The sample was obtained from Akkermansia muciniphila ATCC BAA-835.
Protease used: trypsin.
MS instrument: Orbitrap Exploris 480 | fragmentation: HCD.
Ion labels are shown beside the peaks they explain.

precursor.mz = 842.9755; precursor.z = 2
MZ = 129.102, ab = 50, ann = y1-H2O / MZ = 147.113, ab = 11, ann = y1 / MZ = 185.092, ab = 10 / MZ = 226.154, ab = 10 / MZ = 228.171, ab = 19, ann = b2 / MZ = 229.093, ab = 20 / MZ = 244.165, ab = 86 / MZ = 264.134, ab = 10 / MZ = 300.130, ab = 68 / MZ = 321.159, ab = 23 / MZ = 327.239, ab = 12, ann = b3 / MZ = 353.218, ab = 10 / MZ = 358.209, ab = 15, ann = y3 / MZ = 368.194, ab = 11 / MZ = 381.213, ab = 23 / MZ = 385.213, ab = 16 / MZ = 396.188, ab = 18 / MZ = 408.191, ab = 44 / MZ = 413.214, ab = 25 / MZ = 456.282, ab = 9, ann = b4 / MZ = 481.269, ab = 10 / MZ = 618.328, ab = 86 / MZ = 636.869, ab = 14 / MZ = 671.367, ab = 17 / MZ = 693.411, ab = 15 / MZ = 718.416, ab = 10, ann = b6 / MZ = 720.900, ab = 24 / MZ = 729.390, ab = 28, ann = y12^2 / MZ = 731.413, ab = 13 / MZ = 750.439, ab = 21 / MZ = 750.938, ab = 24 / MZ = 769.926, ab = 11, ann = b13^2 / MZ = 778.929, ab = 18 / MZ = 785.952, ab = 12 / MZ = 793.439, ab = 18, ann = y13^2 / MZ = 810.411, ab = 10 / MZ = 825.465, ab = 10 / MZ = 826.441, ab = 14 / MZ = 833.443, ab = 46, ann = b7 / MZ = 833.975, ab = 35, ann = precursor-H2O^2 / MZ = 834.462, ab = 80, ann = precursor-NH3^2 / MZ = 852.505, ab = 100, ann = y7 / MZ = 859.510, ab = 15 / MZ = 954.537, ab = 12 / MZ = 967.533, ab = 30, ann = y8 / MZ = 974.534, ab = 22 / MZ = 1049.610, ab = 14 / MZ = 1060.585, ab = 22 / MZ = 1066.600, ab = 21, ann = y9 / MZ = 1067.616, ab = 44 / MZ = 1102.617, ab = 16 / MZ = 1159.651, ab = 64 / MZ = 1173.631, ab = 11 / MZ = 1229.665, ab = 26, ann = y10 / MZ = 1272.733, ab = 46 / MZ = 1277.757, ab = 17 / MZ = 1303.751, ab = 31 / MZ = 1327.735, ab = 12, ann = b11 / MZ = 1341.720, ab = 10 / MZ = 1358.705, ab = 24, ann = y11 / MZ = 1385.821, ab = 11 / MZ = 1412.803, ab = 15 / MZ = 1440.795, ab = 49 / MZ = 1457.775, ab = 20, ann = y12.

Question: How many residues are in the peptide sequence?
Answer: The peptide has 14 residues.

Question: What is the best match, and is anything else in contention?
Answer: VKVEYVDPLRQPNK
Confidence in the match: almost certain, 99%

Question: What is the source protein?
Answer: DUF7088 domain-containing protein (Amuc_0005, B2UL63), residues 114 to 127.

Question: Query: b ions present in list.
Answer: b2, b3, b4, b6, b7, b11 and b13.